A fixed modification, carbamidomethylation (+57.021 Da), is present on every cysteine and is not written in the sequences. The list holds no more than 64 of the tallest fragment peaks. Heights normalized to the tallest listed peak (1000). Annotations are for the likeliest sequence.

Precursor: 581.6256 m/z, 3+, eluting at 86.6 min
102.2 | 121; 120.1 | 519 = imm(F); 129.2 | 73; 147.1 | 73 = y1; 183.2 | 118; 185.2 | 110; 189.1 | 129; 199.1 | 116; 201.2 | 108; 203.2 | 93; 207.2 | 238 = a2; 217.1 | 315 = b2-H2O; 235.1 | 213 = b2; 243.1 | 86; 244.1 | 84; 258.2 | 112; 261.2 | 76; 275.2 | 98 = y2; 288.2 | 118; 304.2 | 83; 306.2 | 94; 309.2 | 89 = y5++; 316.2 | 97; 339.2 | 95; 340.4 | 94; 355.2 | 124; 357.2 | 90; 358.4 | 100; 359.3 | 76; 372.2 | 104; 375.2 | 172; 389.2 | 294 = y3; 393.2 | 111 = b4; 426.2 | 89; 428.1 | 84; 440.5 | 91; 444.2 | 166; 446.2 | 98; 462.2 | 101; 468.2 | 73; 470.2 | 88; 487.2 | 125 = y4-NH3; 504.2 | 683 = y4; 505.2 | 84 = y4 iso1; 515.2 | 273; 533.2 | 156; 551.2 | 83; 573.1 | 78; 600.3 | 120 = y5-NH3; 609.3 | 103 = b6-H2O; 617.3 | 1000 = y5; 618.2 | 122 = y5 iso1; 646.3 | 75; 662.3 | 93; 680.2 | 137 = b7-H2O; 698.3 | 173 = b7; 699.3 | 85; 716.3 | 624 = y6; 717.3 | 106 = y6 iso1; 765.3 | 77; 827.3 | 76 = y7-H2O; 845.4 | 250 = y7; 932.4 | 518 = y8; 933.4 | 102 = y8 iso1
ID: FSSAFSALSEVLDNQK - near certain
PTMs: none
Chemical formula: C77H119N19O27
Calculated mass: 1741.8523 Da
Precursor error: +1.5 ppm
Observed mass: 1741.855 Da

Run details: Species of origin: Salmonella phage SPN3US. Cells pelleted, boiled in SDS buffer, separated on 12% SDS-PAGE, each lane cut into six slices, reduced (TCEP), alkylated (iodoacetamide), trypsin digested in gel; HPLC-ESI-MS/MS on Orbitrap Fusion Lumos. Recorded for this sample: material: cells; medium: M9CA medium with glucose. Digestion was done with trypsin. MS/MS acquired on Orbitrap Fusion Lumos. Fragment masses are of low resolution, good to about 0.5 m/z.